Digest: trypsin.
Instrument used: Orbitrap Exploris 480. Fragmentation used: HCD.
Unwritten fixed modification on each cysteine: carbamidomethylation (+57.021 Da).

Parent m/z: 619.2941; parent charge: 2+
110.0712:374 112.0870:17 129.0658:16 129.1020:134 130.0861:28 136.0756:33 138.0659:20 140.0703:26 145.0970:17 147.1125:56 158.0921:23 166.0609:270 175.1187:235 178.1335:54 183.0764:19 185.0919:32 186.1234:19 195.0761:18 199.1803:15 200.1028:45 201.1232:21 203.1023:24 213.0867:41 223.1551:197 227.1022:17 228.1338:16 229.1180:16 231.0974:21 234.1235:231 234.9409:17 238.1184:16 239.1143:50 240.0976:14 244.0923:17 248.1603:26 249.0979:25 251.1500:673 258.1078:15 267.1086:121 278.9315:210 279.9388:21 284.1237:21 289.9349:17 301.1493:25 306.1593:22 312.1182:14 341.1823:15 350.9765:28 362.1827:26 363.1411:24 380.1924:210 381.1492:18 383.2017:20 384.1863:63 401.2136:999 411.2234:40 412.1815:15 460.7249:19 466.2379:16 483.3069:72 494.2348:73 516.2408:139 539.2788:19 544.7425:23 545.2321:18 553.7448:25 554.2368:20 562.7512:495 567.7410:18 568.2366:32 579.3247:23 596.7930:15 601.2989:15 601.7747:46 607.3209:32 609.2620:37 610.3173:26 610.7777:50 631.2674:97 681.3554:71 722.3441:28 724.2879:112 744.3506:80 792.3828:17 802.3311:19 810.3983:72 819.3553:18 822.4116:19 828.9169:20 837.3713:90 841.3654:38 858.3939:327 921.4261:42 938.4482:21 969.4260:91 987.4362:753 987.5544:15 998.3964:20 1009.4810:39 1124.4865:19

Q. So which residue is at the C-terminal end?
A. Arginine (R).

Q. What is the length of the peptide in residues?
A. The peptide has 10 residues.

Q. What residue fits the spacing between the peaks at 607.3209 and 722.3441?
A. The interval measures 115.0232 and matches aspartate (D), residue mass 115.0269.

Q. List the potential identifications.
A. LHENIDDPER - very likely, 90%; IHENIDDPER - long shot, 10%

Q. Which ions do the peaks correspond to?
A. immonium H at 110.0712, immonium R-NH3 at 112.0870, y1-NH3 at 158.0921, y1 at 175.1187, int. DP-CO at 185.0919, int. ID-CO at 201.1232, int. DP at 213.0867, a2 at 223.1551, int. PE at 227.1022, int. NI at 228.1338, int. ID at 229.1180, int. HE-CO at 239.1143, int. EN at 244.0923, int. HE-H2O at 249.0979, b2 at 251.1500, int. HE at 267.1086, b3-H2O at 362.1827, int. HEN-H2O at 363.1411, b3 at 380.1924, int. HEN at 381.1492, y3-H2O at 383.2017, y3-NH3 at 384.1863, y3 at 401.2136, a4 at 466.2379, b4 at 494.2348, y4 at 516.2408, y9-H2O 2+ at 553.7448, y9-NH3 2+ at 554.2368, y9 2+ at 562.7512, a5 at 579.3247, b5 at 607.3209, precursor-NH3 2+ at 610.7777, y5 at 631.2674, b6 at 722.3441, y6 at 744.3506, b7-H2O at 819.3553, b7 at 837.3713, y7-NH3 at 841.3654, y7 at 858.3939, y8-H2O at 969.4260, y8 at 987.4362, y9 at 1124.4865

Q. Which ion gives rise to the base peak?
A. Identity of m/z 401.2136: y3 - the last 3 residues (PER), charge 1+.

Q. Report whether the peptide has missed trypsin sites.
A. There are none.

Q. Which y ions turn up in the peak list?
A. y1, y3, y4, y5, y6, y7, y8 and y9.

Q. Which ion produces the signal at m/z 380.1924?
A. That's b3 at m/z 380.1924, in other words the first 3 residues (LHE), charge 1+.